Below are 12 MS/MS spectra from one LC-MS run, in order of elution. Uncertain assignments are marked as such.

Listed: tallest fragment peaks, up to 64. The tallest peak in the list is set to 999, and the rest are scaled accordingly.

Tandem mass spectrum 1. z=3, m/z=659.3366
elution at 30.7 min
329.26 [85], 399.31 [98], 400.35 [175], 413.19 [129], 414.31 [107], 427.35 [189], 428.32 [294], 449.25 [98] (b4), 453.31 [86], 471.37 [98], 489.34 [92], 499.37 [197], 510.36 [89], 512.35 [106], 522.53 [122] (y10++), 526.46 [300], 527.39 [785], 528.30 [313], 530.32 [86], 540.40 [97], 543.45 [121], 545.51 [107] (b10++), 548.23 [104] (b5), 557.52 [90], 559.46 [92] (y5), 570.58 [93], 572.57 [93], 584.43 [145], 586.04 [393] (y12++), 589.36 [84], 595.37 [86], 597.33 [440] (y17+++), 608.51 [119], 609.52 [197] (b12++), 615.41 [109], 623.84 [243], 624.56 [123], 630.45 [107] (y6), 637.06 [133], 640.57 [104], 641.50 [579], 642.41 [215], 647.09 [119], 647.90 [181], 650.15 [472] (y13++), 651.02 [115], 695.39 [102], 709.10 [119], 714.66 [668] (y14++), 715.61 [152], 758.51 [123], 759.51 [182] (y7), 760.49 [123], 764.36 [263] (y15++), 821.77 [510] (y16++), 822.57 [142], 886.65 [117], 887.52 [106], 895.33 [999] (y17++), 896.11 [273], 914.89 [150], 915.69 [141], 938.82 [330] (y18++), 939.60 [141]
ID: VSFDVEQGARGAQ(deam)AANVQK
ID confidence: tentative
Other possibilities: VSFDVEQ(deam)GARGAQAANVQK - doubtful; VSFDVEQGARGAQAANVQ(deam)K - doubtful; VSFDVEQGARGAQAAN(deam)VQK - doubtful

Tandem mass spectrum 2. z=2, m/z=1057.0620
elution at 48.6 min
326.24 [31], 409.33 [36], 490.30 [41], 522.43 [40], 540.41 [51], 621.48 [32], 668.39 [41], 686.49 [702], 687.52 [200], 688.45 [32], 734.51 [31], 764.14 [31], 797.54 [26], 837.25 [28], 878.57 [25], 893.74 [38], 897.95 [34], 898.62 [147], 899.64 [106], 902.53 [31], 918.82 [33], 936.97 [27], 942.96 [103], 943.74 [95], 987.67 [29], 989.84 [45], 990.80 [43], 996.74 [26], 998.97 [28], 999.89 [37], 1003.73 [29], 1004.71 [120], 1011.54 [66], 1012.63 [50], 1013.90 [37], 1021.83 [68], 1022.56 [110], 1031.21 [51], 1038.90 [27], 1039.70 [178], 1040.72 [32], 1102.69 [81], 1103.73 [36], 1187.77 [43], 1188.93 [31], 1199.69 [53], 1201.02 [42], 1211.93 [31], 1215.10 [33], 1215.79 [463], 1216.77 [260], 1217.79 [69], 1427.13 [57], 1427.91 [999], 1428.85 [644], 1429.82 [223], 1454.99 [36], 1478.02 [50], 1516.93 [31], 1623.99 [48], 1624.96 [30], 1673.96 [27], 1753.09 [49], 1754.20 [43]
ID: unknown

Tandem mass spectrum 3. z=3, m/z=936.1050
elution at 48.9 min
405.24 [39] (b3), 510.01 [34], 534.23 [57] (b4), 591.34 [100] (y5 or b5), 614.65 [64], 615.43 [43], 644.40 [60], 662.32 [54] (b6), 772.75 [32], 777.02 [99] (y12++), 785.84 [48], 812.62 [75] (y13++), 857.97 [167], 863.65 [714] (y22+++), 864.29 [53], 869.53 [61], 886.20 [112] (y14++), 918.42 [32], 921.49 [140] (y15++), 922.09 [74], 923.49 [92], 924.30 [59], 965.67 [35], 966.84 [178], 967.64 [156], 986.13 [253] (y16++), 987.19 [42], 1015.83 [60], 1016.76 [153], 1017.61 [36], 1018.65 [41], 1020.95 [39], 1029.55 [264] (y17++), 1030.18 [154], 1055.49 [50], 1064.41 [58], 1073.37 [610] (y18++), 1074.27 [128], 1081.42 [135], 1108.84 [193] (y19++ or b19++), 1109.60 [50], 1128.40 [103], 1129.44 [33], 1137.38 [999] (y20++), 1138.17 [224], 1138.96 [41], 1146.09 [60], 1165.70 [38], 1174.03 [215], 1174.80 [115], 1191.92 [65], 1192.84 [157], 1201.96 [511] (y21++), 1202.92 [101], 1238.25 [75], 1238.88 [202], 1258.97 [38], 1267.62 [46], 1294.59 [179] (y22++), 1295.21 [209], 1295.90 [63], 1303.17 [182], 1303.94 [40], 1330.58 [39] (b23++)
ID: SMWEGASSEAFADQYEQLK(cam)PSFIK
ID confidence: tentative
Other possibilities: SMWEGASSEAFADQYE(cam)QLKPSFIK - doubtful; SMWEGASSEAFAD(cam)QYEQLKPSFIK - doubtful

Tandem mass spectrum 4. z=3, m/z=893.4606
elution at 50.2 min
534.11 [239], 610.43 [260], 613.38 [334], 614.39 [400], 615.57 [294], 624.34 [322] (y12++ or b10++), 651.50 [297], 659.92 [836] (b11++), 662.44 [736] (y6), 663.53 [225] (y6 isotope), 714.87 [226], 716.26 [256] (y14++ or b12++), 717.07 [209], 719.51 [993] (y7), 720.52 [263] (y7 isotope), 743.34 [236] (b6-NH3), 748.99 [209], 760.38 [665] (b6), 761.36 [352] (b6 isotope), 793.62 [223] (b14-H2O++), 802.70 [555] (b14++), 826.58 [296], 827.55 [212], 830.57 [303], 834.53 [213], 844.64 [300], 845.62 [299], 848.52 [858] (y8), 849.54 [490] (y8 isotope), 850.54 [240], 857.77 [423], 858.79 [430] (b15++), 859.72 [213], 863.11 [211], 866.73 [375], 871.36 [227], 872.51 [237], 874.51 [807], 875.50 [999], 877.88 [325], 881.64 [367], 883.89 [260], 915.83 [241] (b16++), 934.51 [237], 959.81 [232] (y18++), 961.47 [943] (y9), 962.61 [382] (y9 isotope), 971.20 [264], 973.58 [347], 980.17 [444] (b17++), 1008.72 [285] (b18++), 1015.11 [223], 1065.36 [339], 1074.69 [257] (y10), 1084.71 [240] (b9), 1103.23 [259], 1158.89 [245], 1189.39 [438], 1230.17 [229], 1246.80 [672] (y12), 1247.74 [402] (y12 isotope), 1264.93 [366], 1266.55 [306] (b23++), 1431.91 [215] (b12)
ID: QC(cam)RTN(deam)VPNIYAIGDIIEGPPLAHK at M+1
ID confidence: tentative
Other possibilities: Q(deam)C(cam)RTNVPNIYAIGDIIEGPPLAHK at M+1 - doubtful

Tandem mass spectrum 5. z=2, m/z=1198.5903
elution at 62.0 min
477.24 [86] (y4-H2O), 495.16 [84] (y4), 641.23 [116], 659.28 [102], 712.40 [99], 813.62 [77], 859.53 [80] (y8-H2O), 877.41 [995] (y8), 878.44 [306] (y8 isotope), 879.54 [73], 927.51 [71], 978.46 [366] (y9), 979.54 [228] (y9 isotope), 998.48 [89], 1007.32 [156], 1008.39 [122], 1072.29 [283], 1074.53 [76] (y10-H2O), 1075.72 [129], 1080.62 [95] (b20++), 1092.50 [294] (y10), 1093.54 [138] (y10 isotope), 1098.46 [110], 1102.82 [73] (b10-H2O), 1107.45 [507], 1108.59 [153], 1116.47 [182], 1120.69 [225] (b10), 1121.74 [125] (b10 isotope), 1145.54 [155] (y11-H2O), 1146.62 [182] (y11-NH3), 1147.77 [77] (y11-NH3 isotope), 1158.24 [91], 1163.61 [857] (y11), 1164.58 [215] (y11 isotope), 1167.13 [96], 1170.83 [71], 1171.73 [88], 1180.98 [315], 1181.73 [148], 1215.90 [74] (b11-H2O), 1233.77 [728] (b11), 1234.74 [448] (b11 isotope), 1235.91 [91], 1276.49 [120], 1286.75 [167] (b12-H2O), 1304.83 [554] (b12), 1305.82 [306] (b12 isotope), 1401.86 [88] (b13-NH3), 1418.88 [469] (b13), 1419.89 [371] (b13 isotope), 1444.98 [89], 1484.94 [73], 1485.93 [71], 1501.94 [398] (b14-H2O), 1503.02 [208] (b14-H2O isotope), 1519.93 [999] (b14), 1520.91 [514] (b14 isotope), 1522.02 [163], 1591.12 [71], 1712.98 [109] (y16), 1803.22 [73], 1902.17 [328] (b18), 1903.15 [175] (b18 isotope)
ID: ELLNTLADHLLANTPADVEEAM(ox)
ID confidence: confident
Other possibilities: none in contention
Cleavages seen: 8 of 21

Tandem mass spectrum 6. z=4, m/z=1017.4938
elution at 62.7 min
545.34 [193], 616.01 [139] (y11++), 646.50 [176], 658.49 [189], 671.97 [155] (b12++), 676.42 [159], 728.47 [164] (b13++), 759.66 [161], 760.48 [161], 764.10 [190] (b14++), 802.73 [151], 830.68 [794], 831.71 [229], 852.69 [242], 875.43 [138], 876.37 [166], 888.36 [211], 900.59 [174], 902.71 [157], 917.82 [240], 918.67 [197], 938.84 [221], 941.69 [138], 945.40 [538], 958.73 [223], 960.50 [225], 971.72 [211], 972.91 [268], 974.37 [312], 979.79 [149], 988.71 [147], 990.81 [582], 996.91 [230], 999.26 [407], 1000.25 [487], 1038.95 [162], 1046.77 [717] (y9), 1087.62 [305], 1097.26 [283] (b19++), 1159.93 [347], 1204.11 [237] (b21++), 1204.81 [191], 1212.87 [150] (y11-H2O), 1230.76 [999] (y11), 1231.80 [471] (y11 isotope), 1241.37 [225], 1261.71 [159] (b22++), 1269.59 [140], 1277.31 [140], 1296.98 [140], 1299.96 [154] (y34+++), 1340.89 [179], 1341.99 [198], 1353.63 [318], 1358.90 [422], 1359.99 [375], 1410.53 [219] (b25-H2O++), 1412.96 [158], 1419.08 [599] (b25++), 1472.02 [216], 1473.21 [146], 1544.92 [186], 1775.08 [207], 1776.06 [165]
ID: GLEPVEPREDYGIAENFLYTLN(deam)GEEPSPIEVEAFNK
ID confidence: doubtful
Other possibilities: none in contention

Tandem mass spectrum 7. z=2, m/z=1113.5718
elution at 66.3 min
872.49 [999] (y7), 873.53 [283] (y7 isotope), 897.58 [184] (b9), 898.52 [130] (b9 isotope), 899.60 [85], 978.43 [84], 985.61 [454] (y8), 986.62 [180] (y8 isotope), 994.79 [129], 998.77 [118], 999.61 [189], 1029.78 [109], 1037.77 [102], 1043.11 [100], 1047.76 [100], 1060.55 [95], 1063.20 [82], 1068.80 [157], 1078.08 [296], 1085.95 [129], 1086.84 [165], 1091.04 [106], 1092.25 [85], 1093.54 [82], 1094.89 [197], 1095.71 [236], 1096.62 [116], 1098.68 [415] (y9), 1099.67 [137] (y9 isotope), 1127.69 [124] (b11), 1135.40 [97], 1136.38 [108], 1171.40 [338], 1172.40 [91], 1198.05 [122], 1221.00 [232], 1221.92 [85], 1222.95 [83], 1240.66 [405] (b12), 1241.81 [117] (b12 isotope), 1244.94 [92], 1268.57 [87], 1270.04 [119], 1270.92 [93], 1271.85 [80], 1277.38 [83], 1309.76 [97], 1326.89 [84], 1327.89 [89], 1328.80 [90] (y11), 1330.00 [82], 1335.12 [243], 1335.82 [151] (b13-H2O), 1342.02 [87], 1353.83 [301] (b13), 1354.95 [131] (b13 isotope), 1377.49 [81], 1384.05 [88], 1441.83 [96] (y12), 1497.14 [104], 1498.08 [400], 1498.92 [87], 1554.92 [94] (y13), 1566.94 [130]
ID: EAAAQAEIIMVLLPDEQQQK at M+1
ID confidence: leaning
Other possibilities: none in contention

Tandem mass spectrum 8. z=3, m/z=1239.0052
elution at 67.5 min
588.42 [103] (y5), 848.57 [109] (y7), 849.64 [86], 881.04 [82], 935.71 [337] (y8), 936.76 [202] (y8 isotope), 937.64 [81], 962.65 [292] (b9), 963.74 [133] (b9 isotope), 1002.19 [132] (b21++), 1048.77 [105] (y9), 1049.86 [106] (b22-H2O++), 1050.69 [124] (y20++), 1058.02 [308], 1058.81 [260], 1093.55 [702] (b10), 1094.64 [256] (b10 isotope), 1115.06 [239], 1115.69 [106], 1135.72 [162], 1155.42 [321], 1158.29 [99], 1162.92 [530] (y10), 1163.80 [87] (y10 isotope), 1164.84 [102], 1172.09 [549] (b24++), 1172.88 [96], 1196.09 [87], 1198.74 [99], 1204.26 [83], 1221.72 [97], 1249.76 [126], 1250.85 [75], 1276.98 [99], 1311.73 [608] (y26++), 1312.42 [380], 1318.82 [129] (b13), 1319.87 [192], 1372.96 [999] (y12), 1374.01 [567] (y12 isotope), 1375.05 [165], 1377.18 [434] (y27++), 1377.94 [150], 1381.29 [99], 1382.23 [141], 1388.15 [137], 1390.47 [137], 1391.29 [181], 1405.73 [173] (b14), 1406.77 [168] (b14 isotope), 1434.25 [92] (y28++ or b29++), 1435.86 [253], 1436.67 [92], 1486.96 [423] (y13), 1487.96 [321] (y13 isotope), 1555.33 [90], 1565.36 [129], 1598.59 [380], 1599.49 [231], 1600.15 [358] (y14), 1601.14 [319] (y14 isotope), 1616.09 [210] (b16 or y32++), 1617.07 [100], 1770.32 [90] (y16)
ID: LEELGVHAIMPGASPIGSGQ(deam)GILNPLNLSFIIEQAK
ID confidence: tentative
Other possibilities: LEELGVHAIMPGASPIGSGQGILNPLNLSFIIEQAK at M+1 - doubtful; LEELGVHAIMPGASPIGSGQGILN(deam)PLNLSFIIEQAK - doubtful

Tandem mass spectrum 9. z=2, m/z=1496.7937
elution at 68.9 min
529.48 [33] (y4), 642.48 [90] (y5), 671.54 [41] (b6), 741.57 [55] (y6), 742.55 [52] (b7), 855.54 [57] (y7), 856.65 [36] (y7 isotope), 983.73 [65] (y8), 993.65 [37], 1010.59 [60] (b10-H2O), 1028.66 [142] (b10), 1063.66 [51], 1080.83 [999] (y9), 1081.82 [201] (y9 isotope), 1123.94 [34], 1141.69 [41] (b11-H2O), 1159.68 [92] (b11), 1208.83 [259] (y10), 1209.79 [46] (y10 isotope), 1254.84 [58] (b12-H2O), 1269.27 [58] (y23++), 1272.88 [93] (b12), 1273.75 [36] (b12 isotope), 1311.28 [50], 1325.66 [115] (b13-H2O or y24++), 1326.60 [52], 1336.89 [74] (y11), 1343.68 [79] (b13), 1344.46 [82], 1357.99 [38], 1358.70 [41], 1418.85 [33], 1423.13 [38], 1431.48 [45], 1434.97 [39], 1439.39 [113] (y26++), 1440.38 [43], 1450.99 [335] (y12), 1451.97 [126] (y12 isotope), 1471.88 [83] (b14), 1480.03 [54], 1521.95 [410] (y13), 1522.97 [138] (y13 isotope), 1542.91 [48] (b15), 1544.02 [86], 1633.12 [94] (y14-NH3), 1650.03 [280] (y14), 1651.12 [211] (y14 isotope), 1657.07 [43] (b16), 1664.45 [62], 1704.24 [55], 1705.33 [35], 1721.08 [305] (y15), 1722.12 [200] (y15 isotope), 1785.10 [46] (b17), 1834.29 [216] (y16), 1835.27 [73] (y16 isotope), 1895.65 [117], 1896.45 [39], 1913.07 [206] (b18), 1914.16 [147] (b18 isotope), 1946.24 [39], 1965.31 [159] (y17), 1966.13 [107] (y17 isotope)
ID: N(deam)NILSQASQAMLAQANQQPQNVLQLLR
ID confidence: fairly confident
Other possibilities: NN(deam)ILSQASQAMLAQANQQPQNVLQLLR - doubtful
Cleavages seen: 18 of 26

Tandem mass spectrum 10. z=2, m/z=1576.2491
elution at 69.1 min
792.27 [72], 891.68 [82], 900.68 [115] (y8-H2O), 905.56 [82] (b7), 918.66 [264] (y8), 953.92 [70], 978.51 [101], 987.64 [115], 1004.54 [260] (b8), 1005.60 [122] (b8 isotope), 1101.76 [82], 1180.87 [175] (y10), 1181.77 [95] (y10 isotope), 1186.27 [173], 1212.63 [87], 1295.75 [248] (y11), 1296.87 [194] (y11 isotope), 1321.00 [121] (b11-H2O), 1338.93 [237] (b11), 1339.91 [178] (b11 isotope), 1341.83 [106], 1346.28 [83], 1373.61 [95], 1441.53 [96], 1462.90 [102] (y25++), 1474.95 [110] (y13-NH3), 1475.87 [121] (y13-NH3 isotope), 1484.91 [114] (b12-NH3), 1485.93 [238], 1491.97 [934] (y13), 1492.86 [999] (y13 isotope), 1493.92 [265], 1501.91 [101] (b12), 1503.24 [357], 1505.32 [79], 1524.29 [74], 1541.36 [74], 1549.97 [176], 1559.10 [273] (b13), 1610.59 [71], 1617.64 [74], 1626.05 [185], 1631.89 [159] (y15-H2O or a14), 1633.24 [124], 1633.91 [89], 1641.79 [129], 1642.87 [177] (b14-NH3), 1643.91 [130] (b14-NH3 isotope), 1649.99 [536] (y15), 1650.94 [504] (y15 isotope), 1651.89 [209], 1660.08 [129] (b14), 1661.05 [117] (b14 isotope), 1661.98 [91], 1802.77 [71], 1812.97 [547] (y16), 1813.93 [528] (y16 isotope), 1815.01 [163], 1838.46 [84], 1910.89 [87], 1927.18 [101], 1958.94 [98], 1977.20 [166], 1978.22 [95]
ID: LLEWAEYVGNYYGTPVDYVEQTLQDGK at M+1
ID confidence: fairly confident
Other possibilities: none in contention
Cleavages seen: 10 of 26

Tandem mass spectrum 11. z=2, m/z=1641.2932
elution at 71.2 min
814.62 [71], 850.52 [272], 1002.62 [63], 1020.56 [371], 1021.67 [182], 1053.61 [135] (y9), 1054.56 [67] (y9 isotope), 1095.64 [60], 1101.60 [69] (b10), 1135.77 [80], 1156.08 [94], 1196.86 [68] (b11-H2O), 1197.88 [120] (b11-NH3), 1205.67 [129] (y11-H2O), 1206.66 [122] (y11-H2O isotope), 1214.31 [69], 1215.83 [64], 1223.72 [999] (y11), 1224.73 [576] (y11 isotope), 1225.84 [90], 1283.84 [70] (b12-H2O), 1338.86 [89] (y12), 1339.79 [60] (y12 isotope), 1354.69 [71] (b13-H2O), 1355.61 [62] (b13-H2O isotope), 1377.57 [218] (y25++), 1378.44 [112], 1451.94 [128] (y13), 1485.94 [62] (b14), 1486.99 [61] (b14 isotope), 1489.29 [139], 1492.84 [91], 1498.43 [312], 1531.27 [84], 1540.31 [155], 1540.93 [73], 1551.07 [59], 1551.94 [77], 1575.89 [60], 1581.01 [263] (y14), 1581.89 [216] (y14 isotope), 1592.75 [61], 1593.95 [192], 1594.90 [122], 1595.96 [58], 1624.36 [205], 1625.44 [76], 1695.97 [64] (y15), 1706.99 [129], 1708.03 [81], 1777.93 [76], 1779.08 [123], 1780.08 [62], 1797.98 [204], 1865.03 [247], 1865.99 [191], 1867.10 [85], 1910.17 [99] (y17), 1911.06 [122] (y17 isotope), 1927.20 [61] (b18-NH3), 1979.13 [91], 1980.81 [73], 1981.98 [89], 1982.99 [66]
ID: ATDLQSIQDEISALTDEIDGISNRTEFN(deam)GK
ID confidence: leaning
Other possibilities: ATDLQSIQDEISALTDEIDGISN(deam)RTEFNGK - doubtful

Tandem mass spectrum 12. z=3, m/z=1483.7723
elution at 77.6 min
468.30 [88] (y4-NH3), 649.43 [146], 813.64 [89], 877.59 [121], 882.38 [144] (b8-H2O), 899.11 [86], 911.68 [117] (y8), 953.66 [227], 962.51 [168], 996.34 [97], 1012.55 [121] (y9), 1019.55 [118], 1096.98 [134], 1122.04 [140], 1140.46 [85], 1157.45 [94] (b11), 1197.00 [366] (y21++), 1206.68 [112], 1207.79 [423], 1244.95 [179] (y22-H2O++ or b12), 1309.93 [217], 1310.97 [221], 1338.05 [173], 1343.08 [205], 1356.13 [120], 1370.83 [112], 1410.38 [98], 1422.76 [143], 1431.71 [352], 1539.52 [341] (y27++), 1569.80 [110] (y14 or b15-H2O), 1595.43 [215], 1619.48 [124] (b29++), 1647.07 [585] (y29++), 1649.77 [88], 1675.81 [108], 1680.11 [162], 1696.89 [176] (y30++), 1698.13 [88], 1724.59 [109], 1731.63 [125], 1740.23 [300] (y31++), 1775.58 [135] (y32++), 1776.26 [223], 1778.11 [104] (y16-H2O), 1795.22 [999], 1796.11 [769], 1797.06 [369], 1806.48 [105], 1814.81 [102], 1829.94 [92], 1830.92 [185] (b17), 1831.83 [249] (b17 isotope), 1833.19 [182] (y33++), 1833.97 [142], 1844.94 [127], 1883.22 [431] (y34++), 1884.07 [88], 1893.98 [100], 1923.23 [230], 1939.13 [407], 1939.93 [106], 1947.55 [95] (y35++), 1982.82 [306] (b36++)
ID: PETIDQTN(deam)ASVSQSQQDLIDQLLKPEVQ(deam)ESLTVLVDQLPK
ID confidence: doubtful
Other possibilities: PETIDQTNASVSQ(deam)SQQDLIDQLLKPEVQ(deam)ESLTVLVDQLPK - doubtful; PETIDQTNASVSQSQ(deam)QDLIDQLLKPEVQ(deam)ESLTVLVDQLPK - doubtful; PETIDQTN(deam)ASVSQSQQ(deam)DLIDQLLKPEVQESLTVLVDQLPK - doubtful

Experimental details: Sample species: Bacillus subtilis subsp. subtilis str. 168. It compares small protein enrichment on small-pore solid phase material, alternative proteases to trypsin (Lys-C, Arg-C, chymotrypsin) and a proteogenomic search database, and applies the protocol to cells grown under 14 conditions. Conditions of this sample: strain: 168 trp+; material: cells (intracellular proteins); extract: Lys-C digest; method: LTQ Orbitrap Elite, CID. The digestion used trypsin. The fragmentation method was CID. The fragment scans are low resolution (about ±0.5 m/z).